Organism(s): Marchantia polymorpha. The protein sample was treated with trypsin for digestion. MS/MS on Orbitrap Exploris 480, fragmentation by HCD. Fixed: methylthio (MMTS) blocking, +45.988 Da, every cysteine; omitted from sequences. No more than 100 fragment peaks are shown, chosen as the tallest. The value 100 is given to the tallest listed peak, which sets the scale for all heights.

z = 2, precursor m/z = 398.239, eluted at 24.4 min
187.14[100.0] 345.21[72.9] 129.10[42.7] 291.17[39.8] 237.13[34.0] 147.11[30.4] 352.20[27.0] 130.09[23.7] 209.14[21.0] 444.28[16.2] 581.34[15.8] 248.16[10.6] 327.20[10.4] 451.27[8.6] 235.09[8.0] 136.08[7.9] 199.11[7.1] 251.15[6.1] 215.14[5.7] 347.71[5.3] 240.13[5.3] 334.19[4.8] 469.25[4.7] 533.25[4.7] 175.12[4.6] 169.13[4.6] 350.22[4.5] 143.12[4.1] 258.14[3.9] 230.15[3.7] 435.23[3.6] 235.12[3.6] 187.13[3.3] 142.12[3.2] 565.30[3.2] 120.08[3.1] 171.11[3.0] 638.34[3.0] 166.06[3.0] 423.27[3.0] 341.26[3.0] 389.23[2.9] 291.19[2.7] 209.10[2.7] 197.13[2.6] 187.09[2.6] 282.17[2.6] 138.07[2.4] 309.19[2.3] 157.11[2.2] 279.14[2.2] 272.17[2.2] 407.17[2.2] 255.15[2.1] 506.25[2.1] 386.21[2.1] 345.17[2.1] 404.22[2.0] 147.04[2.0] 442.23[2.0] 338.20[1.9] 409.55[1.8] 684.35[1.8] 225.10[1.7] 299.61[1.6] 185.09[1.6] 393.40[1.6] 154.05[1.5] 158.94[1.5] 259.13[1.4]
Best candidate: TIHVPTK
Estimated probability: 99%
Modified residues: none | Chemical formula: C36H62N10O10 | Theoretical neutral mass: 794.4650 Da | Bond coverage: 6 of 6 | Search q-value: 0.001 | Source protein: aconitate hydratase (AXG93_1409s1050, A0A176WHX0) | Protein positions: 980-986 | Protein's organism: Marchantia polymorpha
Peak assignments: 129.10 [y1-18]; 130.09 [y1-17]; 147.11 [y1]; 171.11 [internal-PT-28]; 187.14 [a2]; 197.13 [b2-18]; 199.11 [internal-PT]; 209.14 [internal-HV-28]; 215.14 [b2]; 230.15 [y2-18]; 237.13 [internal-HV]; 248.16 [y2]; 251.15 [internal-IH]; 282.17 [y5-18^2+]; 291.17 [y5^2+]; 327.20 [y3-18]; 334.19 [b3-18]; 345.21 [y3]; 347.71 [y6^2+]; 350.22 [internal-IHV]; 352.20 [b3]; 389.23 [prec-18^2+]; 423.27 [a4]; 435.23 [internal-HVPT]; 444.28 [y4]; 451.27 [b4]; 581.34 [y5]